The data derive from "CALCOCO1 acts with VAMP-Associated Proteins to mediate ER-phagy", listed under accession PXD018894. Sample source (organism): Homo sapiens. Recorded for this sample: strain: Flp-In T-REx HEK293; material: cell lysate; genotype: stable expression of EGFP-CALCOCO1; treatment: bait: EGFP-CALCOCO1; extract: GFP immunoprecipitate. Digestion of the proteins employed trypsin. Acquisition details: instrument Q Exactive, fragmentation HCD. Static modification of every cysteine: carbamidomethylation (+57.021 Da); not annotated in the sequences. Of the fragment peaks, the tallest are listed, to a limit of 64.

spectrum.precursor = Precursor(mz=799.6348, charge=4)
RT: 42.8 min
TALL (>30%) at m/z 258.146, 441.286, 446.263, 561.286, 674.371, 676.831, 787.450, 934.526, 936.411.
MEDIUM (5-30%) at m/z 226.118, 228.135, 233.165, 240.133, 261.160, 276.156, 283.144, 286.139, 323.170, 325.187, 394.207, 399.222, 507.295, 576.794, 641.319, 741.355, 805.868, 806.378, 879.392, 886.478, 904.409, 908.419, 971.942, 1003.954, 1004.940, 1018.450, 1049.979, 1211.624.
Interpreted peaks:
276.156	y2 +EK
446.263	y4 +GI
561.286	y5 +N[Deamidated]
674.371	y6 +I
787.450	y7 +I
934.526	y8 +F
1211.624	y11 +GGY
228.135	b2 +NL
325.187	b3 +P
1049.979	b19++
258.146	y2-H2O
226.118	int PQ
233.165	int FI-CO
261.160	int FI
286.139	int IN[Deamidated]G
323.170	int PPQ
394.207	int PPQA
399.222	int IIN[Deamidated]G
507.295	int PPQAL
Peptide: NLPPQALIEHHEEAEEM[Oxidation]GGYFIIN[Deamidated]GIEK
Estimated confidence: fairly confident
Modified residues: oxidation on M17 and deamidation on N24
Formula: C142H215N35O47S
Monoisotopic mass: 3194.5230 Da
Bond coverage: 10 of 27
Protein's organism: Homo sapiens
Observed mass: 3194.510 Da